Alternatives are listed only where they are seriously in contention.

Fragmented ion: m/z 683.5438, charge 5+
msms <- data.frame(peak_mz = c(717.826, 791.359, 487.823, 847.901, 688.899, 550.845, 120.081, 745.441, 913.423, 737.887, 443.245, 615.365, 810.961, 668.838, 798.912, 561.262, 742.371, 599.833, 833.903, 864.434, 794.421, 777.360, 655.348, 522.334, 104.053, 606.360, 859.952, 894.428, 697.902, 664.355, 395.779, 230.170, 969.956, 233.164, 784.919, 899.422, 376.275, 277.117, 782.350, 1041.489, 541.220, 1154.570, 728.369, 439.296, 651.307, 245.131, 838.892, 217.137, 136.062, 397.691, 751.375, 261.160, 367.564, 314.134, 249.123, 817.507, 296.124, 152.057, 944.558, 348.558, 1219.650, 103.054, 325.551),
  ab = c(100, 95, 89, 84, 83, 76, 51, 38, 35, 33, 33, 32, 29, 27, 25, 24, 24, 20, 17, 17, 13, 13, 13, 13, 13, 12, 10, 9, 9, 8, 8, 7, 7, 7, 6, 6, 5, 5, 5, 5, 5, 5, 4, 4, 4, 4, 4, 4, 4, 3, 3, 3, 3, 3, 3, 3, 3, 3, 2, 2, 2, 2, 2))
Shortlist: {"(+229.16)-SGS(+79.97)PRPTEPTDFLMLFEGS(+79.97)PSGK(+229.16)K(+229.16) as its M+1 isotope": "weak, 60%", "(+229.16)-S(+79.97)GSPRPTEPTDFLMLFEGS(+79.97)PSGK(+229.16)K(+229.16) as its M+1 isotope": "very weak, 35%"}
Measured neutral mass: 3412.683 Da (M+1 peak)
Marked peaks (first sequence):
y1 376.275
y3^2 395.779
y4^2 439.296
y5^2 487.823
y5^3 325.551
y7^2 599.833
y8^2 664.355
y9^2 737.887
y11^2 859.952
b3 541.220
b5^2 397.691
b8^2 561.262
b11^2 717.826
b12^2 791.359
b13^2 847.901
b14^2 913.423
b15^2 969.956
y6-H3PO4^2 522.334
y7-H3PO4^2 550.845
y8-H3PO4^2 615.365
y8-H2O^2 655.348
y9-H3PO4^2 688.899
y10-H3PO4^2 745.441
y11-H3PO4^2 810.961
b10-H2O^2 651.307
b11-H3PO4^2 668.838
b12-H3PO4^2 742.371
b12-H2O^2 782.350
b13-H3PO4^2 798.912
b13-H2O^2 838.892
b14-H3PO4^2 864.434
int. LM-CO 217.137
int. FL-CO 233.164
int. LM 245.131
int. FE-CO 249.123
int. FL 261.160
int. FE 277.117
int. PTD-H2O 296.124
int. PTD 314.134
immonium M 104.053
immonium F 120.081
intact tag 230.170

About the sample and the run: The sample originates from Homo sapiens. Sample details: strain: NCI-H1155; material: cells; health: lung cancer cell line; dose: 1 µM; time: 3 h; extract: IMAC phosphopeptide enrichment; tmt channels: DMSO vehicle, foretinib, cabozantinib (duplicates each). Peptides were produced with trypsin as the protease. Instrument for these spectra: Q Exactive.